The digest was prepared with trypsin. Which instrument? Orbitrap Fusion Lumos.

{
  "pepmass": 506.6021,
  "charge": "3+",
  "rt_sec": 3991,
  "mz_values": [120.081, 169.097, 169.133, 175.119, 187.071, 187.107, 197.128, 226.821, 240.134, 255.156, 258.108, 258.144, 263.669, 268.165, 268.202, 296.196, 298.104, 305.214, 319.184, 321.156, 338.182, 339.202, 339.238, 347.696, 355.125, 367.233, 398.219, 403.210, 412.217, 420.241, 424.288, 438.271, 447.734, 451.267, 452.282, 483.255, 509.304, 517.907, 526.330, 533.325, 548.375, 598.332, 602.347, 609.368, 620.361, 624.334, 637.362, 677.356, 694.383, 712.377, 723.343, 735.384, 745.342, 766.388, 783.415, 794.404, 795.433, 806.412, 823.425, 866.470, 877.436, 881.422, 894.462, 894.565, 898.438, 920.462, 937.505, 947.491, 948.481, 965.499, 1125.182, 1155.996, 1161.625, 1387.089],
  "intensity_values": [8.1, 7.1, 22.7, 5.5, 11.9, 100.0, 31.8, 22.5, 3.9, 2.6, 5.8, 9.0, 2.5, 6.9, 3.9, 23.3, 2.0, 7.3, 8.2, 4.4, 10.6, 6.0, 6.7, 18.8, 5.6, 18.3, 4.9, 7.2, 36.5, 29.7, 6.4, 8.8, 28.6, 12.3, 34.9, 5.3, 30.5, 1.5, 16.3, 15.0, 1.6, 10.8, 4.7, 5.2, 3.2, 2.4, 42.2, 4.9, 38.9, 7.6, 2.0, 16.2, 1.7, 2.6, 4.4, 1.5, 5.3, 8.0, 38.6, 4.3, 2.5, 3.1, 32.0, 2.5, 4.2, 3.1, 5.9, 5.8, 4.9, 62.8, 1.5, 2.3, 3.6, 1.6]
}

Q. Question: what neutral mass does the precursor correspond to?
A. Taking the proton mass 1.00728 off the m/z and then multiplying by 3 gives 1516.784 Da.

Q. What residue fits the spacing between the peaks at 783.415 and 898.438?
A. Gap of 115.023 observed, consistent with residue mass 115.027 for aspartate (D).

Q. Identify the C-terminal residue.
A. Arginine, written R.

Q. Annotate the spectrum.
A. 175.119 (y1), 338.182 (y2), 451.267 (y3), 598.332 (y4), 712.377 (y5), 783.415 (y6), 898.438 (y7), 420.241 (b1), 533.325 (b2), 620.361 (b3), 735.384 (b4), 920.462 (b6), 321.156 (y2-NH3), 766.388 (y6-NH3), 881.422 (y7-NH3), 602.347 (b3-H2O), 120.081 (imm F), 305.214 (intact tag)

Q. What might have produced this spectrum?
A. (+304.21)-DISDANFIYR, probability 0.99